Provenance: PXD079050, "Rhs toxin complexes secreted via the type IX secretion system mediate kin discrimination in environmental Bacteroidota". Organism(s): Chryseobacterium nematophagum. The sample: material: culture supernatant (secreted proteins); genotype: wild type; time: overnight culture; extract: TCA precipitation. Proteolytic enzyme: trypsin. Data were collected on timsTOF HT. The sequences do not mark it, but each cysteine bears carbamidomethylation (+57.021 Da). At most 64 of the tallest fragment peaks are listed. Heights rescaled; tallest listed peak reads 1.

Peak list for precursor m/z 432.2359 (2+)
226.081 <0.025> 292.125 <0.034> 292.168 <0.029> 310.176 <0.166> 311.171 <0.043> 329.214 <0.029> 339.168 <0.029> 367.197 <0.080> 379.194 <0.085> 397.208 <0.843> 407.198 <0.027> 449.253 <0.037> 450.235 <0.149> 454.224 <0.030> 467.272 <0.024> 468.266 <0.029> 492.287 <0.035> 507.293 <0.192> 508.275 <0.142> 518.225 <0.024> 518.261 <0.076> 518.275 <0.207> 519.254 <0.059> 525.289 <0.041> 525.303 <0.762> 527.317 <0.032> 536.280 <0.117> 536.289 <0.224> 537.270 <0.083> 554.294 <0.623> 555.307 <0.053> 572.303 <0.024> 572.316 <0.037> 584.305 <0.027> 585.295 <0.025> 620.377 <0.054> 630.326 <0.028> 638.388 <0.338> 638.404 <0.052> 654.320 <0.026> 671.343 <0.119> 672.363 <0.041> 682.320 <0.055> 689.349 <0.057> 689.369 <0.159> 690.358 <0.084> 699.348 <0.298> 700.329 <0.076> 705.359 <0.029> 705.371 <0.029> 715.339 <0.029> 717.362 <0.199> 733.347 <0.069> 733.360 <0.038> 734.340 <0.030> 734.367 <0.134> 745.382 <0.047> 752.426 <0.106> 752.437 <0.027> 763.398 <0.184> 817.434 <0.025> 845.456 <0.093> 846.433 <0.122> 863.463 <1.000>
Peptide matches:
* [Gln->pyro-Glu]-QNLKSYK [99%]
Modifications: cyclisation to pyroglutamate on the N-terminus | Monoisotopic mass: 862.4549 Da | Share of listed intensity explained: 68% | Cleavages seen: 6 of 6 | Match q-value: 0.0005 | Source protein: T9SS C-terminal target domain-containing protein (D1632_13610, A0A3M7L9H3) | Location: 223-229 | Species: Chryseobacterium nematophagum | Neutral mass: 862.457 Da
Fragment ions: y(2) (310.18); y(3) (397.21); y(4) (525.30); y(5) (638.39); y(6) (752.43); b(2) (226.08); b(3) (339.17); b(5) (554.29); b(6) (717.36); y(2)-H2O (292.17); y(3)-H2O (379.19); y(4)-H2O (507.29); y(4)-NH3 (508.28); y(5)-H2O (620.38); b(4)-H2O (449.25); b(4)-NH3 (450.24); b(5)-H2O (536.28); b(5)-NH3 (537.27); b(6)-H2O (699.35); b(6)-NH3 (700.33); a(3) (311.17); parent (863.46)